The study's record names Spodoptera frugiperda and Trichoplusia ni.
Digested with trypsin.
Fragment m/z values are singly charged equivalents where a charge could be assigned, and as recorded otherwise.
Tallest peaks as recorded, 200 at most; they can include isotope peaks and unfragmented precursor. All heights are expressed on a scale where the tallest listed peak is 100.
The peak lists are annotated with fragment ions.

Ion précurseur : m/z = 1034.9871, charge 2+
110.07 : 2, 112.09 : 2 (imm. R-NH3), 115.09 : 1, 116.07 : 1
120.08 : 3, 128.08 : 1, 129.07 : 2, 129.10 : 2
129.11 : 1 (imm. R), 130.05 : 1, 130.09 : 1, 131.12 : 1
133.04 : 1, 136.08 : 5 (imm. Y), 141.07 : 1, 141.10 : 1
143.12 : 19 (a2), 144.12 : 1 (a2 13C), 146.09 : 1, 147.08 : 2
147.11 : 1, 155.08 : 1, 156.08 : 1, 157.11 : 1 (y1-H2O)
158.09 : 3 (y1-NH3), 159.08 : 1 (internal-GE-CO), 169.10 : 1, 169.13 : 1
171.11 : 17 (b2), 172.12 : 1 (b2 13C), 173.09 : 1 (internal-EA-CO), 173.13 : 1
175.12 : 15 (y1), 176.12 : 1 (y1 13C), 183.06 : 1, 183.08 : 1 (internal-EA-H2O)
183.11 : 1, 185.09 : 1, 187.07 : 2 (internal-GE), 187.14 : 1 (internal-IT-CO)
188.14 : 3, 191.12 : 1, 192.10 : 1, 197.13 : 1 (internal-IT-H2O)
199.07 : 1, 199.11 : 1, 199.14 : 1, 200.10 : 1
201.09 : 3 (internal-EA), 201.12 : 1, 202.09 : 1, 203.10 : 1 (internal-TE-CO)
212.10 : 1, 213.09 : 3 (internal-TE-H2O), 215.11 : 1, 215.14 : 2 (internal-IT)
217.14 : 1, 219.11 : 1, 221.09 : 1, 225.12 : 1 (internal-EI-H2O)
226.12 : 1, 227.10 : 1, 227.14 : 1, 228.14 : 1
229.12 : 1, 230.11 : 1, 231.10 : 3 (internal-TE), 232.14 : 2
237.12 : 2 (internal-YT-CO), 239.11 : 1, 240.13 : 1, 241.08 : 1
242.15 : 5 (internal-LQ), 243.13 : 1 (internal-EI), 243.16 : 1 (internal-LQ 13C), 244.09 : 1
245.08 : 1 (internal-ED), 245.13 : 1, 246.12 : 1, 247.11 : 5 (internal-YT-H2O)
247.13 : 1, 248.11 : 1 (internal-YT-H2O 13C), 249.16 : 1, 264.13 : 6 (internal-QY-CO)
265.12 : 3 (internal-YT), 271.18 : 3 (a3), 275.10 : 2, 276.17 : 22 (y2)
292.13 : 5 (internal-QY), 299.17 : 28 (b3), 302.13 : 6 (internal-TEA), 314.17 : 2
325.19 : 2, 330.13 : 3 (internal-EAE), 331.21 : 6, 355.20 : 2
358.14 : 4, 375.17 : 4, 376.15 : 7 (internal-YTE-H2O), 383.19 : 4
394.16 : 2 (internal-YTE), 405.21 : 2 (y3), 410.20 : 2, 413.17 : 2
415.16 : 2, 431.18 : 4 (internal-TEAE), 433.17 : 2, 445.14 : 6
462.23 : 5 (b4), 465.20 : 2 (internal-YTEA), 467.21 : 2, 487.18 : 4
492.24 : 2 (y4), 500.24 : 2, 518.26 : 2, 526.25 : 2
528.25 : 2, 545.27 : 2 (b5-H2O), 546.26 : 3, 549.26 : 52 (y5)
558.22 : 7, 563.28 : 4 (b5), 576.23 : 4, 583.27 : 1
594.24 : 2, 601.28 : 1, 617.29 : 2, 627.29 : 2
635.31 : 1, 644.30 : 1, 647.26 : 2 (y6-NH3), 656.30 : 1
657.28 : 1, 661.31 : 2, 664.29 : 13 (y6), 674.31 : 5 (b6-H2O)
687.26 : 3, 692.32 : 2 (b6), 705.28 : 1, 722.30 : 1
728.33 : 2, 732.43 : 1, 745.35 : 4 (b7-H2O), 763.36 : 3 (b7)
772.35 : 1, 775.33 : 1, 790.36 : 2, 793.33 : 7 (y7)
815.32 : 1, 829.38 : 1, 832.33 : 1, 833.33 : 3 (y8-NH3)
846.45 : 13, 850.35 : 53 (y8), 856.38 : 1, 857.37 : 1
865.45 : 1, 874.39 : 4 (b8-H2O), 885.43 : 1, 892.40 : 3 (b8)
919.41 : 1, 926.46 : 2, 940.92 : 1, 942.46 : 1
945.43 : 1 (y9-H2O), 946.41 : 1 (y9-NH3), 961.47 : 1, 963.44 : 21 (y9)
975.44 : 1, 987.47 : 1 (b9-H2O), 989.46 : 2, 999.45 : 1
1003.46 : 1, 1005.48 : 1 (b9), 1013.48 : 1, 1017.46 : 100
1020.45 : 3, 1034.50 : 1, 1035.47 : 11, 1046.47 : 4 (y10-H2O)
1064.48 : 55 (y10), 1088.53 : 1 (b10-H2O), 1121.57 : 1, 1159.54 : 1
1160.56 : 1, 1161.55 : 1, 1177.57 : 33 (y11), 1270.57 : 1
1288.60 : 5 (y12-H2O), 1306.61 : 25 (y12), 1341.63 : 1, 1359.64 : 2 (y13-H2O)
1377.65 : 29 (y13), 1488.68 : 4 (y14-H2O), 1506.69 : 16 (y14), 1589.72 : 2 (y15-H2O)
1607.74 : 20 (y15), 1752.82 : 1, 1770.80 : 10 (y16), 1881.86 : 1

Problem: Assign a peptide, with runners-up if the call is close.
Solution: GLQYTEAEITIGEDGSETR
How sure: very high, 99%

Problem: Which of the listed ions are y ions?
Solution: y1, y2, y3, y4, y5, y6, y7, y8, y9, y10, y11, y12, y13, y14, y15 and y16.

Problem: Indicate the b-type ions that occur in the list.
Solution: b2, b3, b4, b5, b6, b7, b8 and b9.

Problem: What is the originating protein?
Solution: F-box-like/WD repeat-containing protein TBL1XR1 (LOC118262406, A0A2H1WVR3, Spodoptera frugiperda), residues 56 to 74.